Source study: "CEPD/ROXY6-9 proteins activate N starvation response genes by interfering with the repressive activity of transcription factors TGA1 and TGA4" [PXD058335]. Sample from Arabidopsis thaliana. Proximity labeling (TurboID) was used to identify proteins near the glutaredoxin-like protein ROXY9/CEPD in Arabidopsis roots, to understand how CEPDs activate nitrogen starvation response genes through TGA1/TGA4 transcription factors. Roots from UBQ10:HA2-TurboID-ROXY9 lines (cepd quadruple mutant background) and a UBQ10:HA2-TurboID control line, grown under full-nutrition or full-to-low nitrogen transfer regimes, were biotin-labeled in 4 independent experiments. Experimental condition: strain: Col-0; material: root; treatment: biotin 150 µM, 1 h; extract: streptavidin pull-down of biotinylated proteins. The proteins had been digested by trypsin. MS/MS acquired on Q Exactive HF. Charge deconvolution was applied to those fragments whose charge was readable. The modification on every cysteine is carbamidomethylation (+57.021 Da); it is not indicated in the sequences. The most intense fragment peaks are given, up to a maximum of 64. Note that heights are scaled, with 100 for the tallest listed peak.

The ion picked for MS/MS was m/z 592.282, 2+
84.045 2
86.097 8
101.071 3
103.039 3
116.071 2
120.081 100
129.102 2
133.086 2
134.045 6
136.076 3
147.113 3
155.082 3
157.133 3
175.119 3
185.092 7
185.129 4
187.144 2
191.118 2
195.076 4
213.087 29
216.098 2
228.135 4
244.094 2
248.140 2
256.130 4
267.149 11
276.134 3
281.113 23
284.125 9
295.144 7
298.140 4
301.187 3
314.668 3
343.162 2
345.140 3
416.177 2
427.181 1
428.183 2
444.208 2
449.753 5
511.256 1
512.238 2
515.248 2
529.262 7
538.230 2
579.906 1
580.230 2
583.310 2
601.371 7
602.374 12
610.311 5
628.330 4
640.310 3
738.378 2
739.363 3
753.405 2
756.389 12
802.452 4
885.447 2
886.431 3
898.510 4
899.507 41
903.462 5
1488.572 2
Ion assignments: 134.045 (y1 +D), 281.113 (y2 +F), 428.183 (y3 +F), 185.129 (b2 +LA), 529.262 (b5 +TNE), 628.330 (b6 +V), 756.389 (b7 +Q), 903.462 (b8 +F), 538.230 (y4-H2O), 511.256 (b5-H2O), 512.238 (b5-NH3), 738.378 (b7-H2O), 739.363 (b7-NH3), 885.447 (b8-H2O), 886.431 (b8-NH3), 157.133 (a2), 216.098 (internal TN), 228.135 (internal VQ), 244.094 (internal NE), 248.140 (internal QF-CO), 267.149 (internal FF-CO), 276.134 (internal QF), 295.144 (internal FF), 343.162 (internal NEV), 345.140 (internal TNE), 416.177 (internal ATNE), 444.208 (internal TNEV), 84.045 (imm. E-H2O), 86.097 (imm. L/I), 101.071 (imm. Q), 120.081 (imm. F)
Potential peptides: {"LATNEVQFFD": "90%"}
Calculated mass: 1182.5557 Da | Measured neutral mass: 1182.549 Da | Cleavage: one end was not made by the enzyme